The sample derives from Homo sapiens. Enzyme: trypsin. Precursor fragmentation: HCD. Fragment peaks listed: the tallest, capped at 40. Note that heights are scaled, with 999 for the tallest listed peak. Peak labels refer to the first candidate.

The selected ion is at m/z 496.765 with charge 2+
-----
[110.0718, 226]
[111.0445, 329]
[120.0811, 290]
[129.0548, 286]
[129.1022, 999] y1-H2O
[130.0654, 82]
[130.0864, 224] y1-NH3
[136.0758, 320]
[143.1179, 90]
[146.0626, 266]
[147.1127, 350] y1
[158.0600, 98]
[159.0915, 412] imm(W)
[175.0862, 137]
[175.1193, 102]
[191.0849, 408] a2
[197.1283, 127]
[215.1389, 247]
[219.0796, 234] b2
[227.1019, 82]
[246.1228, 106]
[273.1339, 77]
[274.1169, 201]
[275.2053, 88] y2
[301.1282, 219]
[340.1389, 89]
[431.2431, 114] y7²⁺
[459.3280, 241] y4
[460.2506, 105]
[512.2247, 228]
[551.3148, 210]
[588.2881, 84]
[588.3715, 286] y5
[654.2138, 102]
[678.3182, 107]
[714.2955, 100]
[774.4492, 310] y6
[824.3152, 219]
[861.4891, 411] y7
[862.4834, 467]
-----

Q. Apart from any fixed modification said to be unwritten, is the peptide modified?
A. No, none to report.

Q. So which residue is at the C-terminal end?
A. Lysine, symbol K.

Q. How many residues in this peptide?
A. Its length is 8 residues.

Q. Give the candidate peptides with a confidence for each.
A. MSWEALKK - secure, 99%

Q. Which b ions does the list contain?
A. b2.

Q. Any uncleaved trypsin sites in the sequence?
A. Yes, 1; the enzyme did not cut after K7.

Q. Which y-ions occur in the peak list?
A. y1, y2, y4, y5, y6 and y7.

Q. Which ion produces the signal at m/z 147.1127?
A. m/z 147.1127 represents y1, namely the last residue (K), charge 1+.